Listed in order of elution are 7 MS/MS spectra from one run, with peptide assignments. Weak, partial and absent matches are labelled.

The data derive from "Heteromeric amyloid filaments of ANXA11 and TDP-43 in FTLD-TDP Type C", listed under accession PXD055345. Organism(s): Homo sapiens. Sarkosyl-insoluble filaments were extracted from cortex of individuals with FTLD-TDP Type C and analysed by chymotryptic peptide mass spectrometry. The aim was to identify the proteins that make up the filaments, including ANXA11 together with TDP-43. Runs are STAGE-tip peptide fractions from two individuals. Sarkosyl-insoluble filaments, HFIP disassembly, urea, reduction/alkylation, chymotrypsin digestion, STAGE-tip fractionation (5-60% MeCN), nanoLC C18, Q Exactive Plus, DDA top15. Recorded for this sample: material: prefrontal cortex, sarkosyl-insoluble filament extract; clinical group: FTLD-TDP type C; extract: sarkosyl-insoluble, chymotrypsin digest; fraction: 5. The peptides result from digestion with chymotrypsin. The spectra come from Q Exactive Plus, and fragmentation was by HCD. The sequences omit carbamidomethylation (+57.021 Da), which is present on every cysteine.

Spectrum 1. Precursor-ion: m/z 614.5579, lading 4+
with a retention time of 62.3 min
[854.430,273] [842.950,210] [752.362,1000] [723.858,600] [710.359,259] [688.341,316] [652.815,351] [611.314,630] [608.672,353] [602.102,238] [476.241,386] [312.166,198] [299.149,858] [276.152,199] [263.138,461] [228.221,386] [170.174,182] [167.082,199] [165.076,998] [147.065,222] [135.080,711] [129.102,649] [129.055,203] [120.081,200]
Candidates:
* RFDLSGSRGEAQAAGPSGVSVSRY isolated at M+1	90%
PTMs: none | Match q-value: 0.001 | Protein: Kelch repeat and BTB domain-containing protein 11 (KBTBD11, O94819)
Fragment annotation:
[854.430,273] [y8+] [842.950,210] [?] [752.362,1000] [b15++] [723.858,600] [b14++] [710.359,259] [?] [688.341,316] [b13++] [652.815,351] [b12++] [611.314,630] [y5+] [608.672,353] [?] [602.102,238] [?] [476.241,386] [y9++] [312.166,198] [?] [299.149,858] [?] [276.152,199] [?] [263.138,461] [?] [228.221,386] [?] [170.174,182] [?] [167.082,199] [?] [165.076,998] [?] [147.065,222] [?] [135.080,711] [?] [129.102,649] [?] [129.055,203] [?] [120.081,200] [Imm-F]

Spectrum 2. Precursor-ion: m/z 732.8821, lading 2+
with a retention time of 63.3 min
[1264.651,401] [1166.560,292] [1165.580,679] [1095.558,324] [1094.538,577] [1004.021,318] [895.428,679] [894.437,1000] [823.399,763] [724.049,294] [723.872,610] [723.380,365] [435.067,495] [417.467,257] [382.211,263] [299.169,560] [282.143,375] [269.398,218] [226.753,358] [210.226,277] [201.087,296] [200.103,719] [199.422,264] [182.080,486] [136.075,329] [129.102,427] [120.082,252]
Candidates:
* QAVASIAGGIRNGSY isolated at M+1	90%
PTMs: none | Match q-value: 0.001 | Protein: 3-ketoacyl-CoA thiolase, peroxisomal (ACAA1, P09110)
Fragment annotation:
[1264.651,401] [y13+] [1166.560,292] [?] [1165.580,679] [y12+] [1095.558,324] [?] [1094.538,577] [y11+] [1004.021,318] [?] [895.428,679] [?] [894.437,1000] [y9+] [823.399,763] [y8+] [724.049,294] [?] [723.872,610] [precursor-NH3++] [723.380,365] [precursor-H2O++] [435.067,495] [?] [417.467,257] [?] [382.211,263] [?] [299.169,560] [b3+] [282.143,375] [b3-NH3+] [269.398,218] [?] [226.753,358] [?] [210.226,277] [?] [201.087,296] [?] [200.103,719] [b2+] [199.422,264] [?] [182.080,486] [y1+] [136.075,329] [Imm-Y] [129.102,427] [?] [120.082,252] [?]

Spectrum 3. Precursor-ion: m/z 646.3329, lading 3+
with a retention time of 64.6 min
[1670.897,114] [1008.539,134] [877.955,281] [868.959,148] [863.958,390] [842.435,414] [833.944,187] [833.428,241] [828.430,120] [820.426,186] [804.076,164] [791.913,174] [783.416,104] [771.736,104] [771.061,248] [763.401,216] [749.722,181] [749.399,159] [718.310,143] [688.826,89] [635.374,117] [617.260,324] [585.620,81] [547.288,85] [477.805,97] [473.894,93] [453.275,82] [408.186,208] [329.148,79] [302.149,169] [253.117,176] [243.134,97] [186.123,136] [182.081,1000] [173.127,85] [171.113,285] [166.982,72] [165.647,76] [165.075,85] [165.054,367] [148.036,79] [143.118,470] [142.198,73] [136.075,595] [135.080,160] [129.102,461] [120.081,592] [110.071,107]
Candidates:
* SNRSGDTPITVRQLGTAY isolated at M+1	90%
PTMs: none | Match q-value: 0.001 | Protein: Sideroflexin-3 (SFXN3, Q9BWM7)
Fragment annotation:
[1670.897,114] [?] [1008.539,134] [y9+] [877.955,281] [b17++] [868.959,148] [b17-H2O++] [863.958,390] [?] [842.435,414] [b16++] [833.944,187] [?] [833.428,241] [b16-H2O++] [828.430,120] [?] [820.426,186] [?] [804.076,164] [?] [791.913,174] [b15++] [783.416,104] [?] [771.736,104] [?] [771.061,248] [?] [763.401,216] [b14++] [749.722,181] [?] [749.399,159] [?] [718.310,143] [b7+] [688.826,89] [?] [635.374,117] [?] [617.260,324] [b6+] [585.620,81] [?] [547.288,85] [?] [477.805,97] [?] [473.894,93] [?] [453.275,82] [?] [408.186,208] [b8++] [329.148,79] [?] [302.149,169] [?] [253.117,176] [y2+] [243.134,97] [?] [186.123,136] [?] [182.081,1000] [y1+] [173.127,85] [?] [171.113,285] [int(LG)] [166.982,72] [?] [165.647,76] [?] [165.075,85] [?] [165.054,367] [?] [148.036,79] [?] [143.118,470] [int(LG-CO)] [142.198,73] [?] [136.075,595] [Imm-Y] [135.080,160] [?] [129.102,461] [?] [120.081,592] [?] [110.071,107] [?]

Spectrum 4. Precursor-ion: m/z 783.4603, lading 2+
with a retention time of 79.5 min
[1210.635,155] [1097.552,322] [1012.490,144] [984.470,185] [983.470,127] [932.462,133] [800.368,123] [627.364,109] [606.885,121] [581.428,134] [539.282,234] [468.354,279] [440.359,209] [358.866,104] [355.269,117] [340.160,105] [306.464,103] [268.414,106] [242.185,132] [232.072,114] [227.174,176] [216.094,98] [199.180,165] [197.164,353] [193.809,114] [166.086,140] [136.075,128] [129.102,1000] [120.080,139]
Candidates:
* KLLIIGNSSVGKTSF isolated at M+2	35%
* KILIIGNSSVGKTSF isolated at M+2	35%
* KLLLIGNSSVGKTSF isolated at M+2	15%
* something unlisted	15%
The sequence fits with Ile and with Leu.
Fragment annotation, taking the likeliest candidate:
[1210.635,155] [?] [1097.552,322] [?] [1012.490,144] [?] [984.470,185] [y10+ iso1] [983.470,127] [y10+] [932.462,133] [?] [800.368,123] [?] [627.364,109] [?] [606.885,121] [?] [581.428,134] [b5+] [539.282,234] [y5+] [468.354,279] [b4+] [440.359,209] [a4+] [358.866,104] [?] [355.269,117] [b3+] [340.160,105] [?] [306.464,103] [?] [268.414,106] [?] [242.185,132] [b2+] [232.072,114] [?] [227.174,176] [?] [216.094,98] [?] [199.180,165] [?] [197.164,353] [?] [193.809,114] [?] [166.086,140] [y1+] [136.075,128] [?] [129.102,1000] [?] [120.080,139] [Imm-F]

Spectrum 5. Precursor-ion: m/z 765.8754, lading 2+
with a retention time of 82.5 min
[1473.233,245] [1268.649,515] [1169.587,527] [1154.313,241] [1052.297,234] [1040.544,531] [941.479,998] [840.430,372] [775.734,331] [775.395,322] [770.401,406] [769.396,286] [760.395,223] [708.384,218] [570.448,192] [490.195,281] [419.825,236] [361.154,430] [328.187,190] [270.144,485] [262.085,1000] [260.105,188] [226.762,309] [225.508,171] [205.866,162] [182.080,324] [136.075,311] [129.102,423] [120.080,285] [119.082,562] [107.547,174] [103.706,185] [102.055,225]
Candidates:
* TCVEVTAGNRLFY isolated at M+1	99%
PTMs: only the fixed ones | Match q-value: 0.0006 | Protein: Structural maintenance of chromosomes protein 3 (SMC3, Q9UQE7)
Fragment annotation:
[1473.233,245] [?] [1268.649,515] [y11+] [1169.587,527] [y10+] [1154.313,241] [?] [1052.297,234] [?] [1040.544,531] [y9+] [941.479,998] [y8+] [840.430,372] [y7+] [775.734,331] [?] [775.395,322] [?] [770.401,406] [y6+ iso1] [769.396,286] [y6+] [760.395,223] [?] [708.384,218] [?] [570.448,192] [?] [490.195,281] [b4+] [419.825,236] [?] [361.154,430] [b3+] [328.187,190] [int(VEV)] [270.144,485] [?] [262.085,1000] [b2+] [260.105,188] [int(CV)] [226.762,309] [?] [225.508,171] [?] [205.866,162] [?] [182.080,324] [y1+] [136.075,311] [Imm-Y] [129.102,423] [?] [120.080,285] [Imm-F] [119.082,562] [?] [107.547,174] [?] [103.706,185] [?] [102.055,225] [Imm-E]

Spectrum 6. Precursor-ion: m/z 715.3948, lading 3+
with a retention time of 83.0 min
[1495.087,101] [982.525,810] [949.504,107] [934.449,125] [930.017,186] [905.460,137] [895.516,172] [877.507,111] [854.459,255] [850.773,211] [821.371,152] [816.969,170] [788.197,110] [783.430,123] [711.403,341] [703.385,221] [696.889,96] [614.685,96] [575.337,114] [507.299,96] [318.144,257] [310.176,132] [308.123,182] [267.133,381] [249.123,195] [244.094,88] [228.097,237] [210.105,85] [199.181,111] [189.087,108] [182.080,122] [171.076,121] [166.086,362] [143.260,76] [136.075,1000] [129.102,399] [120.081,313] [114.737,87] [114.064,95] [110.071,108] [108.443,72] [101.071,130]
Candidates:
* LLSRSPEAQPKTLPLTGSTF isolated at M+1	90%
PTMs: none | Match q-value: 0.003 | Protein: Double-stranded RNA-specific adenosine deaminase (ADAR, P55265)
Fragment annotation:
[1495.087,101] [?] [982.525,810] [b9+] [949.504,107] [?] [934.449,125] [?] [930.017,186] [b18-H2O++] [905.460,137] [?] [895.516,172] [b17++] [877.507,111] [?] [854.459,255] [b8+] [850.773,211] [?] [821.371,152] [?] [816.969,170] [?] [788.197,110] [?] [783.430,123] [b7+] [711.403,341] [b13++] [703.385,221] [?] [696.889,96] [?] [614.685,96] [?] [575.337,114] [?] [507.299,96] [?] [318.144,257] [?] [310.176,132] [?] [308.123,182] [?] [267.133,381] [y2+] [249.123,195] [y2-H2O+] [244.094,88] [?] [228.097,237] [?] [210.105,85] [?] [199.181,111] [a2+] [189.087,108] [?] [182.080,122] [?] [171.076,121] [?] [166.086,362] [y1+] [143.260,76] [?] [136.075,1000] [?] [129.102,399] [?] [120.081,313] [Imm-F] [114.737,87] [?] [114.064,95] [?] [110.071,108] [?] [108.443,72] [?] [101.071,130] [Imm-Q]

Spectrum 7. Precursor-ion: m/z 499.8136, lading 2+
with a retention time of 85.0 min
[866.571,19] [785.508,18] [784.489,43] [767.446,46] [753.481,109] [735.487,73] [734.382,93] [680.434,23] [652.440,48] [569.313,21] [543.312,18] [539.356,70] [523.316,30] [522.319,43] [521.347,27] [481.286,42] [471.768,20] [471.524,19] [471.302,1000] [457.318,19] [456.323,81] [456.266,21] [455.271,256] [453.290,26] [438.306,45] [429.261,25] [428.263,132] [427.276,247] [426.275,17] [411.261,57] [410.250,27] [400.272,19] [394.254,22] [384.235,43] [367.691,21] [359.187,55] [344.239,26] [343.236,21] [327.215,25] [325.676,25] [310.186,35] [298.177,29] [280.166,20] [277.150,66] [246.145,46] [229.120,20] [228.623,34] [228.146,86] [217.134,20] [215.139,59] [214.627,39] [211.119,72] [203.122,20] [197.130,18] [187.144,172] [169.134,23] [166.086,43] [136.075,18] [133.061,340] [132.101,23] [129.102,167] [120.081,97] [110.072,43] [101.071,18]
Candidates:
* TLKLPVTIN	99%
PTMs: none | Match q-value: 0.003 | Protein: AP-2 complex subunit alpha-1 (AP2A1, O95782)
Fragment annotation:
[866.571,19] [b8+] [785.508,18] [?] [784.489,43] [y7+] [767.446,46] [?] [753.481,109] [b7+] [735.487,73] [b7-H2O+] [734.382,93] [?] [680.434,23] [?] [652.440,48] [b6+] [569.313,21] [?] [543.312,18] [y5+] [539.356,70] [?] [523.316,30] [?] [522.319,43] [?] [521.347,27] [?] [481.286,42] [?] [471.768,20] [?] [471.524,19] [?] [471.302,1000] [?] [457.318,19] [?] [456.323,81] [b4+] [456.266,21] [?] [455.271,256] [?] [453.290,26] [?] [438.306,45] [b4-H2O+] [429.261,25] [?] [428.263,132] [?] [427.276,247] [?] [426.275,17] [?] [411.261,57] [int(LPVT)] [410.250,27] [?] [400.272,19] [?] [394.254,22] [?] [384.235,43] [y7-NH3++] [367.691,21] [?] [359.187,55] [?] [344.239,26] [?] [343.236,21] [b3+] [327.215,25] [?] [325.676,25] [?] [310.186,35] [?] [298.177,29] [int(PVT)] [280.166,20] [int(PVT-H2O)] [277.150,66] [?] [246.145,46] [y2+] [229.120,20] [y2-NH3+] [228.623,34] [?] [228.146,86] [?] [217.134,20] [?] [215.139,59] [b2+] [214.627,39] [?] [211.119,72] [?] [203.122,20] [?] [197.130,18] [b2-H2O+] [187.144,172] [a2+] [169.134,23] [?] [166.086,43] [?] [136.075,18] [?] [133.061,340] [y1+] [132.101,23] [?] [129.102,167] [?] [120.081,97] [?] [110.072,43] [?] [101.071,18] [?]